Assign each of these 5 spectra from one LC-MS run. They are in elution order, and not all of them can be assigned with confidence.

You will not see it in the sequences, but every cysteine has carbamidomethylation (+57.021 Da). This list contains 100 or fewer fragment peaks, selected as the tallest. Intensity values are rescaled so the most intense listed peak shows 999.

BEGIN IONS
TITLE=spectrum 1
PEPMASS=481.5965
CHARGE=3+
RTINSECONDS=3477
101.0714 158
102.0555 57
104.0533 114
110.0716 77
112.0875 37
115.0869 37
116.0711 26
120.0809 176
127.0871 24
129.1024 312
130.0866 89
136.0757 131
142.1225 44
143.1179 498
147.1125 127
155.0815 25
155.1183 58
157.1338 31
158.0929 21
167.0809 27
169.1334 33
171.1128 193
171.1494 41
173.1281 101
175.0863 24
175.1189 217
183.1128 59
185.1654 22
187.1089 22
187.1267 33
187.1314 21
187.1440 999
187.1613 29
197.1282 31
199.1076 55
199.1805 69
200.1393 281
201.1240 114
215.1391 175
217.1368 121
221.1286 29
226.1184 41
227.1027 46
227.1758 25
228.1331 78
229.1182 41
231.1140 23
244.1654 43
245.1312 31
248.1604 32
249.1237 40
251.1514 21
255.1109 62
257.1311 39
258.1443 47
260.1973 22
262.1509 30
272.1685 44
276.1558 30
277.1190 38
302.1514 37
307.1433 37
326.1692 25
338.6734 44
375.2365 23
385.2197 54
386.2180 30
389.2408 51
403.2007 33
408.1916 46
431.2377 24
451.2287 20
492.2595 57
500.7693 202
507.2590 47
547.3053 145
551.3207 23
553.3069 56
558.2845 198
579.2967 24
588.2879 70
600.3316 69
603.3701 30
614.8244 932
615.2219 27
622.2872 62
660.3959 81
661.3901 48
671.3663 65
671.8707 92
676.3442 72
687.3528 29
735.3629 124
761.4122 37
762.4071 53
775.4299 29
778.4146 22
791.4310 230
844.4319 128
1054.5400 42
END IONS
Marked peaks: 175.1189: y1 +R; 451.2287: y3 +FE; 226.1184: y3 2+; 676.3442: y5 +PQ; 338.6734: y5 2+; 844.4319: y7 +PA; 500.7693: y8 2+ +R; 558.2845: y9 2+ +D; 614.8244: y10 2+ +I; 671.3663: y11 2+ +L; 215.1391: b2 +TL; 158.0929: y1-NH3; 492.2595: y8-NH3 2+; 197.1282: b2-H2O; 187.1440: a2; 385.2197: internal IDR; 101.0714: imm. Q; 102.0555: imm. E; 112.0875: imm. R-NH3; 120.0809: imm. F; 671.8707: y11 2+ M+1
Call: TLIDRPAPQFER
Confidence: 99%
Bond coverage: 8 of 11
Observed mass: 1441.768 Da

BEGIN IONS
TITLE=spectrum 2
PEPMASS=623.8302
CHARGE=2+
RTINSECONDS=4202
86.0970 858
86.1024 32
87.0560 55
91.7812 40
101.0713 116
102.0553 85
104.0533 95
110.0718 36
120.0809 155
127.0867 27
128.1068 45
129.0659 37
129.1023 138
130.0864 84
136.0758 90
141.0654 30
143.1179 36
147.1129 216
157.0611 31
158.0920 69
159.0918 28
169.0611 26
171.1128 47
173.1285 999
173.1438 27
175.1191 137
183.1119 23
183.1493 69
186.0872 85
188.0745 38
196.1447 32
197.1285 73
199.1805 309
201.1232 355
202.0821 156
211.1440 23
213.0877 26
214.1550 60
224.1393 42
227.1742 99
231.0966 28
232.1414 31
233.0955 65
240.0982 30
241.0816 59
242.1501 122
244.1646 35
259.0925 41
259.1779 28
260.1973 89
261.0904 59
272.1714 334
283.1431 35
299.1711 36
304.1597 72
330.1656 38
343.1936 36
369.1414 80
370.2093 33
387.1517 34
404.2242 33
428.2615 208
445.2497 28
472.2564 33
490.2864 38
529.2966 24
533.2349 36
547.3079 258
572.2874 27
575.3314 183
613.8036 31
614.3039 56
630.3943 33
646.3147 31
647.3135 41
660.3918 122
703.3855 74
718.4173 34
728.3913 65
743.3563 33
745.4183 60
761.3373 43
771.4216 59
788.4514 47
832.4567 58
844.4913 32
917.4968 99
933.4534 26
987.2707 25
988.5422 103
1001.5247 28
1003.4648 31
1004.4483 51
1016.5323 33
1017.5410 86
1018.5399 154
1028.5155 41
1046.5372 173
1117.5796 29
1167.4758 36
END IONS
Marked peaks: 147.1129: y1 +K; 260.1973: y2 +I; 490.2864: y4 +TE; 547.3079: y5 +G; 660.3918: y6 +L; 788.4514: y7 +Q; 917.4968: y8 +E; 1046.5372: y9 +E; 201.1232: b2 +SI; 330.1656: b3 +E; 129.1023: y1-H2O; 130.0864: y1-NH3; 529.2966: y5-H2O; 771.4216: y7-NH3; 183.1119: b2-H2O; 173.1285: a2; 299.1711: internal QLG; 369.1414: internal EEQ-H2O; 387.1517: internal EEQ; 86.0970: imm. L/I; 101.0713: imm. Q; 102.0553: imm. E
Call: SIEEQLGTEIK
Confidence: 99%
Bond coverage: 8 of 10
Observed mass: 1245.646 Da

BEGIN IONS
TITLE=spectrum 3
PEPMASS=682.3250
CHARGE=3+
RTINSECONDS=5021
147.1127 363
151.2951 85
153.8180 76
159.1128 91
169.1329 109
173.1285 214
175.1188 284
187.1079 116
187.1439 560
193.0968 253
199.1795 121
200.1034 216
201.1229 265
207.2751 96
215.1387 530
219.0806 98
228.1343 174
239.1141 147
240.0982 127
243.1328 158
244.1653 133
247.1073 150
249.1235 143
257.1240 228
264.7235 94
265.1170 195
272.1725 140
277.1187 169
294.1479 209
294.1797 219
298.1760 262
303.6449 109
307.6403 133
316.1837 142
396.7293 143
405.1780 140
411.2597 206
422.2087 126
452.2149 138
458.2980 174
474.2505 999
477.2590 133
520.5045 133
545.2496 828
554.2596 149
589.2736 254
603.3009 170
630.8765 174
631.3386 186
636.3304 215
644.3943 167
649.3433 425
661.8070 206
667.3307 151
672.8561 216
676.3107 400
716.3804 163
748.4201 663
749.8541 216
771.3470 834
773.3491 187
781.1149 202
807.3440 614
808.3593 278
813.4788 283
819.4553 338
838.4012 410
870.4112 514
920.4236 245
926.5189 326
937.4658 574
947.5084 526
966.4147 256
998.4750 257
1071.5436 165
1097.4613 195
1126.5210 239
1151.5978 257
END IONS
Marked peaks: 147.1127: y1 +K; 294.1479: y2 +M(ox); 422.2087: y3 +Q; 966.4147: y8; 1097.4613: y9 +M; 201.1229: b3 2+ +MRI; 649.3433: b5 +FT; 748.4201: b6 +V; 819.4553: b7 +A; 947.5084: b8 +Q; 277.1187: y2-NH3; 405.1780: y3-NH3; 870.4112: y15-NH3 2+; 631.3386: b5-H2O; 676.3107: p-NH3 3+
Call: MRIFTVAQMDDNSIQM(ox)K with an M+1 precursor
Confidence: 99%
Bond coverage: 9 of 16
Observed mass: 2043.953 Da (M+1 peak)

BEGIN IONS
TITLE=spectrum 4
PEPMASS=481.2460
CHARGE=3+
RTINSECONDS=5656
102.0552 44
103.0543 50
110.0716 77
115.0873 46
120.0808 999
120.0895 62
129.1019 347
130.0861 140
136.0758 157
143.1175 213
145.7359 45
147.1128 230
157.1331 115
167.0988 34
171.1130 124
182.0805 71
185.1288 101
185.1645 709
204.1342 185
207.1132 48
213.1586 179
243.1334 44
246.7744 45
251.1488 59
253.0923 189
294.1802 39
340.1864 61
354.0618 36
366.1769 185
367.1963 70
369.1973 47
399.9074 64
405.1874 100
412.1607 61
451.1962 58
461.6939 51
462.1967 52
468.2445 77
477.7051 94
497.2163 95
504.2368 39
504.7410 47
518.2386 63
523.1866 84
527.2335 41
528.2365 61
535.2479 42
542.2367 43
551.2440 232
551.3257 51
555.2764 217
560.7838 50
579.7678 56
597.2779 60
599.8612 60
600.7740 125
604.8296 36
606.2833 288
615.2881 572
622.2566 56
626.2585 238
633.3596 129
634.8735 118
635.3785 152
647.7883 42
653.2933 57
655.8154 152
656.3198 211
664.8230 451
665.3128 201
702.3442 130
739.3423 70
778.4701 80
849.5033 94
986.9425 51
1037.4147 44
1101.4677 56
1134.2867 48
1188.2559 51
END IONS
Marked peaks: 147.1128: y1 +K; 294.1802: y2 +F; 204.1342: y3 2+ +L; 633.3596: y5 +PE; 579.7678: y10 2+; 615.2881: y11 2+ +A; 664.8230: y12 2+ +V; 213.1586: b2 +IV; 129.1019: y1-H2O; 130.0861: y1-NH3; 535.2479: y9-H2O 2+; 606.2833: y11-H2O 2+; 655.8154: y12-H2O 2+; 185.1645: a2; 143.1175: internal VA-CO; 171.1130: internal VA; 243.1334: internal EL; 340.1864: internal PEL; 102.0552: imm. E; 120.0808: imm. F; 656.3198: y12-H2O 2+ M+1
Call: IVAATLSDPELFK + a calcium ion in place of two protons (+37.947 Da) (site open)
Confidence: 90%
Observed mass: 1440.716 Da

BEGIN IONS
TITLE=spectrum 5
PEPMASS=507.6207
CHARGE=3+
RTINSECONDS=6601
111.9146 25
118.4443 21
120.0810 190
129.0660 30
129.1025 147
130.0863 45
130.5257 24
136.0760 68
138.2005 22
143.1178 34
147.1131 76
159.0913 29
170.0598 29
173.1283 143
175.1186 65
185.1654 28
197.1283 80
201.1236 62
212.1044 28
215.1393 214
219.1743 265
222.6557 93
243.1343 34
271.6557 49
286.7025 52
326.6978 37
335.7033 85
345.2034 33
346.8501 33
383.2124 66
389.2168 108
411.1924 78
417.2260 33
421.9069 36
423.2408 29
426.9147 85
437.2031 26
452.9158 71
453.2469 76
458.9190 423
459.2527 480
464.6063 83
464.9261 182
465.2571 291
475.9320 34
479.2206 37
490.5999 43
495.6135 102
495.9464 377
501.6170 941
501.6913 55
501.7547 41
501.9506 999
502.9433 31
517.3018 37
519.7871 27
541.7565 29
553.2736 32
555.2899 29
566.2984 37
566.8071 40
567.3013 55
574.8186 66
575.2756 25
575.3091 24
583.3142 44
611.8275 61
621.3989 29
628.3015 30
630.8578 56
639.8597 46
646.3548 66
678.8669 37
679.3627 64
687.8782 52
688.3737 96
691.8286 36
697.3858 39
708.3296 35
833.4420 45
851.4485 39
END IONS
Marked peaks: none
Call: unassigned
Observed mass: 1519.840 Da

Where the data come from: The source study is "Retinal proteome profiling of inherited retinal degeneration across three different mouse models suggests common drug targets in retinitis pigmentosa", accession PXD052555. Derived from Mus musculus. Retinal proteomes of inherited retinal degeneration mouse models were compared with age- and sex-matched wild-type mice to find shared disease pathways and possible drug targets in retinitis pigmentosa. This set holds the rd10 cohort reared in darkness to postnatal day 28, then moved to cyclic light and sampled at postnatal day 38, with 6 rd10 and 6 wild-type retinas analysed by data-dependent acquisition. Recorded for this sample: material: retina; genotype: wild type; health: healthy; time: postnatal day 38; setting: dark rearing to postnatal day 28, then cyclic light rearing for 9 days; sex: female. Enzymatic digestion was performed using trypsin. Instrument and fragmentation method: Q Exactive, HCD.